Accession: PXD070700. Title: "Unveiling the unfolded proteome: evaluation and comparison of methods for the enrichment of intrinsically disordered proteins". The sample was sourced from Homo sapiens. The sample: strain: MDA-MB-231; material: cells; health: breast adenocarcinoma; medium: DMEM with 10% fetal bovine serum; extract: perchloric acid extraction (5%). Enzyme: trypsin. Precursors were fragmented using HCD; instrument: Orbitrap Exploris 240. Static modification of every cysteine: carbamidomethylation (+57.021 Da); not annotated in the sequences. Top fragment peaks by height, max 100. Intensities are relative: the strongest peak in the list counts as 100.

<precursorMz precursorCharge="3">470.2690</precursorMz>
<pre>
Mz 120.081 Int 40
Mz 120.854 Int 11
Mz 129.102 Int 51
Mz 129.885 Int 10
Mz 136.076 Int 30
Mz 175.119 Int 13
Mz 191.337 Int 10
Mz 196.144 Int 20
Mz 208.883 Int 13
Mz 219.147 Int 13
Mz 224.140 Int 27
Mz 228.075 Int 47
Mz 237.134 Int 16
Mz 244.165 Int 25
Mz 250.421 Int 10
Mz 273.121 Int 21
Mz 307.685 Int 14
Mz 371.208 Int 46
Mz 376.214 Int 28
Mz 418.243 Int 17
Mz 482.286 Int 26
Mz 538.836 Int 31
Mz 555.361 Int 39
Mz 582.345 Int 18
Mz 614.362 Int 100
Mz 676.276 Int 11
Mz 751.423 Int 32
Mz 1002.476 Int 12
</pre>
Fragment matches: y1 +R 175.119, y4 +SGV 418.243, y6 +PV 614.362, y6^2 307.685, y7 +H 751.423, y7^2 376.214, y9^2 +LV 482.286, y10^2 +L 538.836, y11^2 +S 582.345
Peptide matches:
1. GSTSLLVHPVSGVR (confidence 99%)
Mods: none
Formula: C61H105N19O19
Monoisotopic mass: 1407.7834 Da
Bond coverage: 7 of 13
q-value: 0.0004
Protein match: Frizzled-6 (FZD6, O60353)
Position in protein: 682-695
Organism: Homo sapiens
Observed mass: 1407.785 Da
Order not fixed by the main ion series: G1-T3, L6-V7, P9-V10, S11-V13